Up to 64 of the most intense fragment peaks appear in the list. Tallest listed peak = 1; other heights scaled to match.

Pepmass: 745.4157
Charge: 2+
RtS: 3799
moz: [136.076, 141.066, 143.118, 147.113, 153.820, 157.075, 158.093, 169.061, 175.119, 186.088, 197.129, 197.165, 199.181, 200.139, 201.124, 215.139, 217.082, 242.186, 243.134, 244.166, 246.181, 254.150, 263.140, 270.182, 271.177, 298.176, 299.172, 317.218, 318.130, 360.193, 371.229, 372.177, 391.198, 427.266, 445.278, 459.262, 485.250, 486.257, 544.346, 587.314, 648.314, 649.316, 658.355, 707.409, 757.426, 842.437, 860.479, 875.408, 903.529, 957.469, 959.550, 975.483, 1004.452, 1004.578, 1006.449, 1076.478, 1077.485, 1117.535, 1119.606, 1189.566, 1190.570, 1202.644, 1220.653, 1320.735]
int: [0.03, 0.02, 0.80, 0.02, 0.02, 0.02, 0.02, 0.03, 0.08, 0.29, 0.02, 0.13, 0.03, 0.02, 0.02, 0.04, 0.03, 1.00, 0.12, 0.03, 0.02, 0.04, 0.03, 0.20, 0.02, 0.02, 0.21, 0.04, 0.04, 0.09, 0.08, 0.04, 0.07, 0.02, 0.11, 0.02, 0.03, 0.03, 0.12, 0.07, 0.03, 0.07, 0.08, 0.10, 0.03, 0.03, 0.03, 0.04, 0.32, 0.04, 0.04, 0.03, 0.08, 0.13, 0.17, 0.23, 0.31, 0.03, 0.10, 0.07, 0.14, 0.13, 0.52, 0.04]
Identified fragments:
ion	m/z
y1	147.113
y2	246.181
y3	317.218
y4	445.278
y5	544.346
y6	707.409
y8	903.529
y9	1004.578
y10	1119.606
y11	1220.653
b2	270.182
b3	371.229
b4	486.257
y4-H2O	427.266
y11-H2O	1202.644
a1	143.118
a2	242.186
int(PV)	197.129
int(VT)	201.124
int(TD)	217.082
int(VY)	263.140
int(TPV)	298.176
int(VQA)	299.172
int(TDT)	318.130
int(PVY)	360.193
int(YVQ)	391.198
int(PVYV)	459.262
int(PVYVQA)	658.355
immonium Y	136.076
Peptide call: [+57.0215]-LVTDTPVYVQAVK 65%; something unlisted 35%
Neutral mass: 1488.817 Da

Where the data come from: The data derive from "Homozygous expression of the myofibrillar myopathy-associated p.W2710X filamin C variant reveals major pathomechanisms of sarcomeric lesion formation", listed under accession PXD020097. Sample source (organism): Mus musculus. Sample conditions: material: soleus muscle fiber sarcoplasm, laser-microdissected; extract: tryptic digest. Peptides were produced with trypsin as the protease. Instrument = Q Exactive.